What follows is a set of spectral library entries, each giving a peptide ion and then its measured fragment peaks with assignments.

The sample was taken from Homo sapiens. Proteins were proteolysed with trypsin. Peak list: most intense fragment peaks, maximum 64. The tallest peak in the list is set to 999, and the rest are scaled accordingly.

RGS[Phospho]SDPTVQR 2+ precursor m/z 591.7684
- 235.037 16
- 303.177 15 y2
- 363.150 13
- 381.127 31 b3
- 383.190 13
- 393.128 14
- 400.232 25
- 401.213 16
- 405.221 12
- 467.204 13
- 474.183 31
- 485.211 96
- 485.259 14
- 493.730 12
- 503.293 13 y4
- 519.230 17
- 520.766 13
- 521.266 16
- 521.760 17
- 530.283 15
- 533.777 29
- 534.242 45
- 534.268 87
- 534.794 15
- 539.167 12
- 539.265 18
- 542.726 19
- 542.780 999 precursor-H3PO4++
- 542.797 15
- 542.804 13
- 542.816 13
- 543.294 17
- 543.442 18
- 551.784 145
- 556.316 14
- 558.181 16
- 566.152 17
- 566.164 17 b5-NH3
- 574.279 15
- 574.742 15
- 582.331 22 y5-H2O
- 582.759 18 precursor-H2O++
- 583.187 134 b5
- 583.209 44
- 583.234 38
- 583.248 13
- 583.259 40 precursor-NH3++
- 584.183 14
- 600.346 313 y5
- 600.366 33
- 600.378 33
- 600.389 15
- 612.307 18
- 764.378 12
- 782.378 22 b8-H3PO4
- 802.403 27 y7
- 802.417 28
- 837.323 14
- 880.365 15
- 881.358 15
- 928.453 19 y9-H3PO4
- 971.396 13
- 996.393 17
- 1008.412 14 b9
Probability: 0.95

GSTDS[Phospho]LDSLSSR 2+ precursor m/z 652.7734
- 244.167 60
- 349.182 299 y3
- 357.182 63
- 361.134 65 b4
- 371.182 79
- 384.147 87
- 479.260 72
- 500.955 61
- 507.215 61
- 508.213 160
- 514.243 69
- 522.755 238
- 525.229 104
- 525.239 66
- 530.219 95 y9++
- 531.754 185 y10-H3PO4++
- 535.212 100
- 537.790 70
- 543.241 165 b6-H3PO4
- 543.262 90
- 549.280 60
- 549.302 656 y5
- 566.268 144
- 580.748 176 y10++
- 581.243 225
- 585.787 66
- 586.765 81
- 594.778 139
- 594.785 102
- 595.269 102
- 601.253 90
- 603.780 151 precursor-H3PO4++
- 603.794 66
- 603.822 78
- 604.281 437
- 604.298 85
- 606.205 62
- 613.192 93
- 631.760 60
- 634.756 77
- 635.269 78
- 640.260 114
- 643.763 112 precursor-H2O++
- 646.308 65 y6-H2O
- 664.325 999 y6
- 664.349 74
- 714.367 63
- 759.404 65 y7-H2O
- 777.408 152 y7
- 778.423 61
- 797.284 65
- 814.383 66
- 846.433 185 y8-H3PO4
- 860.398 63
- 944.405 197 y8
- 945.424 66
- 945.471 63
- 961.448 127
- 961.460 130 y9-H3PO4
- 1059.429 85 y9
- 1059.446 86
- 1060.500 87
- 1061.449 61
- 1062.488 64
Probability: 0.99

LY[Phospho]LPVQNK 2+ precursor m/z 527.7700
- 261.156 26 y2
- 325.189 28
- 327.162 33
- 329.122 170 a2
- 338.150 29
- 341.145 27
- 357.120 641 b2
- 371.202 91 y3-H2O
- 372.187 25 y3-NH3
- 389.210 120 y3
- 389.222 26
- 393.807 37
- 413.702 51
- 438.271 32 int(LPVQ)
- 439.227 32 int(PVQN)
- 441.160 31
- 453.257 32
- 453.682 189
- 455.233 47
- 469.221 30
- 470.203 371 b3
- 470.219 103
- 471.215 63
- 482.170 88
- 489.282 31
- 489.289 27
- 518.767 29 precursor-H2O++
- 536.268 35
- 549.301 27
- 550.299 73
- 552.306 32
- 553.251 28
- 553.323 25
- 568.307 192 y5-NH3
- 568.325 33
- 583.338 26
- 585.334 999 y5
- 585.356 107
- 618.366 26
- 638.323 40
- 639.356 30
- 666.331 149 b5
- 667.325 60
- 680.406 37
- 680.414 27
- 681.390 26 y6-NH3
- 681.398 35
- 682.254 34
- 698.417 558 y6
- 698.477 27
- 699.472 32
- 712.297 25
- 767.345 35
- 792.291 29
- 794.391 44 b6
- 809.308 300
- 809.432 28
- 862.487 32
- 888.357 26
- 906.366 30
- 908.362 25
- 908.370 25
- 908.424 28 b7
- 941.451 232 y7
Probability: 0.99

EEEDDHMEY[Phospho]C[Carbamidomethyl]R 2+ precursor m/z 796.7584
- 273.061 55
- 355.193 58
- 518.220 42
- 546.179 60
- 578.177 44 y3
- 579.175 71
- 591.039 37
- 594.684 51
- 603.194 59 y8++
- 603.699 63 y8++ 13C
- 616.203 43
- 623.799 40
- 639.287 42
- 641.228 55
- 643.199 62
- 659.393 38
- 665.706 46
- 668.220 53
- 668.243 44
- 668.715 60
- 674.367 40
- 678.229 59
- 686.259 91
- 702.729 72
- 708.250 42
- 715.330 49
- 738.247 50
- 739.342 37
- 739.763 49
- 740.043 39
- 743.845 39
- 747.808 135
- 748.765 42
- 748.868 44
- 749.308 52
- 749.343 53
- 755.312 44
- 756.270 59
- 756.832 60
- 763.335 73
- 764.817 40
- 768.056 46
- 779.297 62
- 784.362 57
- 786.775 86
- 787.293 45
- 787.313 46
- 787.352 49
- 787.752 999 precursor-H2O++
- 788.241 127 precursor-NH3++
- 788.309 96
- 788.640 37
- 789.797 46
- 809.390 61
- 838.258 171 y5
- 838.306 59
- 886.284 42 b7
- 894.294 49
- 910.106 42
- 924.267 37
- 975.315 79 y6
- 1117.434 47
- 1188.345 39 y8-NH3
- 1222.451 45
Probability: 0.99

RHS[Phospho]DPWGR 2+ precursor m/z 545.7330
- 324.106 37
- 358.156 43
- 363.189 59 b3-H3PO4
- 376.102 34
- 393.135 30
- 395.207 49
- 424.691 49
- 425.208 57
- 427.209 118
- 434.760 45
- 440.755 40
- 447.728 132
- 448.745 67
- 451.208 41
- 455.235 32
- 457.720 86
- 460.190 31
- 467.187 63
- 467.716 42
- 474.243 50
- 478.213 215 b4-H3PO4
- 478.231 40
- 485.129 30
- 485.153 32
- 487.696 86
- 487.737 48
- 488.235 88
- 496.221 36
- 496.710 256
- 496.729 48
- 496.743 999 precursor-H3PO4++
- 497.257 137
- 497.275 350
- 505.750 187
- 515.273 552 y4
- 515.318 35
- 516.287 42
- 525.259 32
- 537.277 55
- 558.185 44 b4-H2O
- 559.169 61 b4-NH3
- 560.303 47
- 569.370 39
- 576.192 162 b4
- 588.301 38
- 596.409 37
- 600.285 44
- 605.323 30
- 631.301 54
- 641.365 31
- 642.241 30
- 673.240 34 b5
- 699.310 44 y6-H3PO4
- 720.332 34
- 755.236 33
- 770.447 29
- 790.392 56
- 790.408 67
- 815.333 42
- 832.339 48
- 846.369 46
- 869.522 29
- 897.320 37
- 944.375 41
Probability: 0.99